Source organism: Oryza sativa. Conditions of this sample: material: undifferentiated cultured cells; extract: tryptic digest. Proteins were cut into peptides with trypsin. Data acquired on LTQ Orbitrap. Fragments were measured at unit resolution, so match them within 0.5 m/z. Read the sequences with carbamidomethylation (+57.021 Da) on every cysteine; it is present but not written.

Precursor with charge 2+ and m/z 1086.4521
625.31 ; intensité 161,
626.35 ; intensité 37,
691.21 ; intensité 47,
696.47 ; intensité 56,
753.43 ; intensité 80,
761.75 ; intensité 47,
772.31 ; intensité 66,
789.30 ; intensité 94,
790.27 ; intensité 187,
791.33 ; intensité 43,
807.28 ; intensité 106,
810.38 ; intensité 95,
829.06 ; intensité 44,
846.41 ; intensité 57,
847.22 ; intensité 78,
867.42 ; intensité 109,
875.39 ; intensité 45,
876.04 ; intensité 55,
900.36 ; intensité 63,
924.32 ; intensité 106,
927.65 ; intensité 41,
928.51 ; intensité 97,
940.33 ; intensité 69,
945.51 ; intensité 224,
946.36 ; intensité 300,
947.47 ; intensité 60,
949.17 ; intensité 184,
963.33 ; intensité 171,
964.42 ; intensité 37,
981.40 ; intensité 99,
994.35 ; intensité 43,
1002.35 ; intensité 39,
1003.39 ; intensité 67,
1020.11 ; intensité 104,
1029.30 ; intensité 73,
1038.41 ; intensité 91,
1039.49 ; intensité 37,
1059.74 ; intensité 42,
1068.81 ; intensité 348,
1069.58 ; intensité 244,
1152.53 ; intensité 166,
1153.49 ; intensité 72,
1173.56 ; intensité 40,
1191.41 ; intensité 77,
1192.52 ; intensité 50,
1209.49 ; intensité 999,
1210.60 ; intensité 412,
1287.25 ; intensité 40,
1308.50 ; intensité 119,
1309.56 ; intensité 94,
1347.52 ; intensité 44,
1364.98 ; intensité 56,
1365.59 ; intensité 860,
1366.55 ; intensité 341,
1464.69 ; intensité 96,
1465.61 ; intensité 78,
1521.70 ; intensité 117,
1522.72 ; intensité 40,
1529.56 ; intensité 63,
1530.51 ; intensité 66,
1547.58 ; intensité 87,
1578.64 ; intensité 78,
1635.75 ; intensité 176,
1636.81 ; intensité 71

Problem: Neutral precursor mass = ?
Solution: Computed: 2170.890 Da. Method: (m/z − 1.00728) × 2.

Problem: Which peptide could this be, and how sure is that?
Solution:
- DCFNGGGVGVGGGGGGGGGAGGGCFK: firm

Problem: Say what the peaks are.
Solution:
m/z 625.31: y6
m/z 626.35: y6+i
m/z 691.21: b7-NH3
m/z 753.43: y8
m/z 789.30: b8-H2O
m/z 790.27: b8-NH3
m/z 791.33: b8-NH3+i
m/z 807.28: b8
m/z 810.38: y9
m/z 846.41: b9-H2O
m/z 847.22: b9-NH3
m/z 867.42: y10
m/z 875.39: y23^2
m/z 924.32: y11
m/z 945.51: b10-H2O
m/z 946.36: b10-NH3
m/z 947.47: b10-NH3+i
m/z 949.17: y24^2
m/z 963.33: b10
m/z 981.40: y12
m/z 1002.35: b11-H2O
m/z 1003.39: b11-NH3
m/z 1038.41: y13
m/z 1039.49: y13+i
m/z 1152.53: y15
m/z 1153.49: y15+i
m/z 1173.56: b14-H2O
m/z 1191.41: b14
m/z 1209.49: y16
m/z 1210.60: y16+i
m/z 1308.50: y17
m/z 1309.56: y17+i
m/z 1365.59: y18
m/z 1366.55: y18+i
m/z 1464.69: y19
m/z 1465.61: y19+i
m/z 1521.70: y20
m/z 1522.72: y20+i
m/z 1529.56: b20-H2O
m/z 1530.51: b20-NH3
m/z 1547.58: b20
m/z 1578.64: y21
m/z 1635.75: y22
m/z 1636.81: y22+i

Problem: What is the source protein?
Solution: Glycine-rich protein 2 (OJ1020_C02.12, A0A0P0VE43), residues 138 to 163.

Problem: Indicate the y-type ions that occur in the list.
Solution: y6, y8, y9, y10, y11, y12, y13, y15, y16, y17, y18, y19, y20, y21, y22, y23 and y24.

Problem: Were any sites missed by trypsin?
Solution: Missed cleavages: none.